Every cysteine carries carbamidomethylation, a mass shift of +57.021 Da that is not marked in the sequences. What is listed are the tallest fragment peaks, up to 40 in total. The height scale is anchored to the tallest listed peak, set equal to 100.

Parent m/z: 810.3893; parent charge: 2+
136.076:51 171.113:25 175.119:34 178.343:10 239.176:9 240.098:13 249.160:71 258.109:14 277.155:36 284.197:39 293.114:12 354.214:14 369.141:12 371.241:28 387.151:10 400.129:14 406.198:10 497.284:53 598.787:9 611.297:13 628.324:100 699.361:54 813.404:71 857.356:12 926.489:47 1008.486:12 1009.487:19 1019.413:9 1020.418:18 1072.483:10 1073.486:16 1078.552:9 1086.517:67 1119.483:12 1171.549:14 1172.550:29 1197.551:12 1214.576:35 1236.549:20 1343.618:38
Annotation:
- y1 +R, 175.119
- y3 +PV, 371.241
- y5 +PC, 628.324
- y6 +A, 699.361
- y7 +N, 813.404
- y8 +L, 926.489
- y9 +C, 1086.517
- y10 +Q, 1214.576
- y11 +E, 1343.618
- b2 +LY, 277.155
- b3 +E, 406.198
- y3-NH3, 354.214
- y5-NH3, 611.297
- y10-NH3, 1197.551
- b9-NH3, 1072.483
- a2, 249.160
- EQ-H2O internal, 240.098
- EQ internal, 258.109
- YE internal, 293.114
- imm Y, 136.076
Suggested sequence: LYEQCLNAPCPVR [firm, 99%]
Mods: only the fixed ones
Calculated mass: 1618.7596 Da
Mass error: +2.8 ppm
Bonds covered: 9 of 12
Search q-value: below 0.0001
Observed mass: 1618.764 Da

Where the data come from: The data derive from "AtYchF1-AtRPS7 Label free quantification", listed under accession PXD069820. The sample analysed here came from Arabidopsis thaliana. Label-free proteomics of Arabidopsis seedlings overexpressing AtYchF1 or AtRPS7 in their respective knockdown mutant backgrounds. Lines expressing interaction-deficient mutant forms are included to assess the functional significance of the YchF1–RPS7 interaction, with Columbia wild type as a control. Conditions of this sample: material: whole seedlings; time: 11 days old. Protease used: trypsin. The measurements used Orbitrap Fusion Lumos as the mass spectrometer and HCD for fragmentation.